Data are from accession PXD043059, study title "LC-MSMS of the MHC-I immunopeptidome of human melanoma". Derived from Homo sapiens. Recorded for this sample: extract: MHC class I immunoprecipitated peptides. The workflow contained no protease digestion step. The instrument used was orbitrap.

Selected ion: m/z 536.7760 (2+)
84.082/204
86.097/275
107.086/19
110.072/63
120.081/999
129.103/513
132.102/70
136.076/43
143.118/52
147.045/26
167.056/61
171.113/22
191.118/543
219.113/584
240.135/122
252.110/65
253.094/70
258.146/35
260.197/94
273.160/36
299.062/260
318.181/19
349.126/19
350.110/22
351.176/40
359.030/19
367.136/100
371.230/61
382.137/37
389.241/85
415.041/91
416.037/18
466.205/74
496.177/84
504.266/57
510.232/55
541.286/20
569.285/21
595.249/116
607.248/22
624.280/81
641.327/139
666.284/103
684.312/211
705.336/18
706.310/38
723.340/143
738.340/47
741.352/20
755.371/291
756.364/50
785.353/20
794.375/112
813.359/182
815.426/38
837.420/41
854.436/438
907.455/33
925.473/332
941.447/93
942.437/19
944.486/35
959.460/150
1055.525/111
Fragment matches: immonium F = 120.08; b2 = 219.11; a2 = 191.12; y7 = 854.44; y8 = 925.47; y6 = 755.37; immonium L/I = 86.10; b6 = 684.31; immonium K-NH3 = 84.08; b7 = 813.36; y5 = 641.33; internal-EK-H2O = 240.14; internal-NHD = 367.14; y2 = 260.20; b8 = 941.45; y3 = 389.24; internal-NHDE = 496.18; internal-VNHD = 466.21; y1 = 132.10; internal-HD = 253.09; internal-NH = 252.11; immonium H = 110.07; y3-H2O = 371.23; y4 = 504.27; internal-HDEK = 510.23; internal-AV-CO = 143.12; y6-NH3 = 738.34; y7-NH3 = 837.42; internal-VNH = 351.18; internal-HDE = 382.14; internal-EK = 258.15; internal-AV = 171.11; b5 = 569.29; a5 = 541.29; b3 = 318.18
Best match: FAVNHDEKL, 0.99
Theoretical neutral mass: 1071.5349 Da
Matched intensity: 72%
Bonds covered: 8 of 8
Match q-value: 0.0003
Protein: Rho GTPase-activating protein 12 (ARHGAP12, Q8IWW6)
Protein positions: 705-713
Organism: Homo sapiens